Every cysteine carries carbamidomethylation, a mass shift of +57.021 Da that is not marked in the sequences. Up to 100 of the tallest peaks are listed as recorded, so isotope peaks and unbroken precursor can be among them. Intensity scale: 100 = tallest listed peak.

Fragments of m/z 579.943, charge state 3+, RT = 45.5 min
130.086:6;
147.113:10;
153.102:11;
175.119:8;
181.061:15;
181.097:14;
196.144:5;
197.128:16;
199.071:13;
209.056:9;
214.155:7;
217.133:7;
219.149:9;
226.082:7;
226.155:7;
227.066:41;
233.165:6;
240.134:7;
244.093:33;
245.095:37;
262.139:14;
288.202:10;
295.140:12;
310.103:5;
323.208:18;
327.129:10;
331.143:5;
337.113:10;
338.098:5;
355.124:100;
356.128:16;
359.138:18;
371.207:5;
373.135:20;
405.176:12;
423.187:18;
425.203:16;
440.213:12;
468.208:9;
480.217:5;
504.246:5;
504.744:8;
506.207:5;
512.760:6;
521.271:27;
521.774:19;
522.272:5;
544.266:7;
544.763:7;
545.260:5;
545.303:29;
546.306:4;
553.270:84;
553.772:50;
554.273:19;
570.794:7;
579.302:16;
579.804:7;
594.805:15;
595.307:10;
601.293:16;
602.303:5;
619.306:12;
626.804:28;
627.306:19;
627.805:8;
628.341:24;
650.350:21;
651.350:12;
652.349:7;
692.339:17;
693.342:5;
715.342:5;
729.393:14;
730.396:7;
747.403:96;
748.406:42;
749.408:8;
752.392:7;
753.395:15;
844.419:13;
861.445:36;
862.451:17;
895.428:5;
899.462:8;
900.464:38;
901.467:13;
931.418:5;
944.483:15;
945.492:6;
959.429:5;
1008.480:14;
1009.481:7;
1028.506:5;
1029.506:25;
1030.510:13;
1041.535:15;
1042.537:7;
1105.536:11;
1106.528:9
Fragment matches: [(355.124, "b3-H2O"), (747.403, "y6"), (553.270, "y9²⁺"), (553.772, "y9²⁺ M+1"), (748.406, "y6 M+1"), (227.066, "b2-H2O"), (245.095, "int. PM[+15.9949]"), (861.445, "y7"), (244.093, "int. DQ"), (626.804, "y10²⁺"), (521.271, "y9-CH4SO²⁺"), (650.350, "y5"), (373.135, "b3"), (627.306, "y10²⁺ M+1"), (521.774, "y9-CH4SO²⁺ M+1"), (554.273, "y9²⁺ M+2"), (359.138, "int. PM[+15.9949]N"), (323.208, "int. PPK"), (862.451, "y7 M+1"), (601.293, "int. PPKYD"), (425.203, "y3"), (356.128, "b3-H2O M+1"), (944.483, "y8-CH4SO"), (1041.535, "y9-CH4SO"), (594.805, "y10-CH4SO²⁺"), (262.139, "y2"), (729.393, "y6-H2O"), (1008.480, "y8"), (844.419, "y7-NH3"), (651.350, "y5 M+1"), (1105.536, "y9"), (595.307, "y10-CH4SO²⁺ M+1"), (147.113, "y1"), (468.208, "b4-H2O"), (504.744, "y8²⁺"), (749.408, "y6 M+2"), (627.805, "y10²⁺ M+2"), (652.349, "y5 M+2"), (1009.481, "y8 M+1"), (544.266, "y9-H2O²⁺"), (544.763, "y9-H2O²⁺ M+1"), (226.155, "int. PK"), (730.396, "y6-H2O M+1"), (1042.537, "y9-CH4SO M+1"), (945.492, "y8-CH4SO M+1"), (130.086, "y1-NH3"), (545.260, "y9-H2O²⁺ M+2"), (522.272, "y9-CH4SO²⁺ M+2"), (506.207, "int. FPM[+15.9949]N"), (602.303, "int. PPKYD M+1"), (504.246, "int. DQIF")]
Peptide: EDQIFPM[+15.9949]NPPKYDK
Confidence: 0.99
Modifications: oxidation on M7
Formula: C78H116N18O25S
Calculated monoisotopic mass: 1736.8080 Da
Intensity explained: 67%
Bond coverage: 10 of 13
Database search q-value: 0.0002
Neutral mass: 1736.807 Da
Order not shown by the fragments: E1-Q3, P10-K11

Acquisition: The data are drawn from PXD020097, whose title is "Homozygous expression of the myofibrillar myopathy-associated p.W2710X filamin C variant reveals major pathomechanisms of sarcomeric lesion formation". The origin of the sample is Mus musculus. Sample conditions: material: soleus muscle fiber sarcoplasm, laser-microdissected; extract: tryptic digest. The digesting enzyme was trypsin. Instrument used: Q Exactive.